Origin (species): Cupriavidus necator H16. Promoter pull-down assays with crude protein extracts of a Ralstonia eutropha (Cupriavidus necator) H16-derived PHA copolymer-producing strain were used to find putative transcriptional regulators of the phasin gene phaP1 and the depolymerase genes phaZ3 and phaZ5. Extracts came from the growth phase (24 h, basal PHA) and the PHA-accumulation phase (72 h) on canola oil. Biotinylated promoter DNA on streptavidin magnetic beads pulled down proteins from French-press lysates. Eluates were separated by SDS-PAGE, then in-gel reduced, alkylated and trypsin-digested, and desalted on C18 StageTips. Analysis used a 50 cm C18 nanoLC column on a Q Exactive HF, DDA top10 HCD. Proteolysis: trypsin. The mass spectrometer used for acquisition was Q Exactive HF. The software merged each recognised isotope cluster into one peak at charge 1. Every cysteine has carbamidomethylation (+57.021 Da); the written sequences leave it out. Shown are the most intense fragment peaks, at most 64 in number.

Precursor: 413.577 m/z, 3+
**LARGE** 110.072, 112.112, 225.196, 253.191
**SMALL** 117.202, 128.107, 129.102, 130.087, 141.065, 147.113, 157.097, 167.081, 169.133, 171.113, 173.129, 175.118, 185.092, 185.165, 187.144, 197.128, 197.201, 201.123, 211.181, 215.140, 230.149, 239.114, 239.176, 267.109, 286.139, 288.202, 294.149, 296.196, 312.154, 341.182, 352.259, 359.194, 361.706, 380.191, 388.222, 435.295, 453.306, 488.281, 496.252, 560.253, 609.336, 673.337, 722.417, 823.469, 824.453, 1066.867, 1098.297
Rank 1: [+26.0157]-ILVTLLHEM[+15.9949]K - 85%
Calculated mass: 1237.7104 Da | Bonds covered: 7 of 9 | Protein match: Acetyl-CoA acetyltransferase (phaA, P14611) | Protein positions: 358-367 | Organism: Cupriavidus necator | Order taken from the database: I1-L2, H7-E8
Fragment assignments: 112.112 a1, 225.196 a2, 110.072 imm(H), 253.191 b2, 129.102 y1-H2O, 187.144 int(TL-CO), 173.129 int(VT-CO), 435.295 b4-H2O, 560.253 y4, 267.109 int(HE), 496.252 y4-CH4SO, 294.149 y2, 609.336 y5-CH4SO, 352.259 b3, 147.113 y1, 201.123 int(VT), 722.417 y6-CH4SO, 673.337 y5, 215.140 int(TL), 453.306 b4, 197.128 int(TL-H2O), 823.469 y7-CH4SO, 130.087 y1-NH3, 230.149 y2-CH4SO, 239.114 int(HE-CO), 380.191 int(LHE), 359.194 y3-CH4SO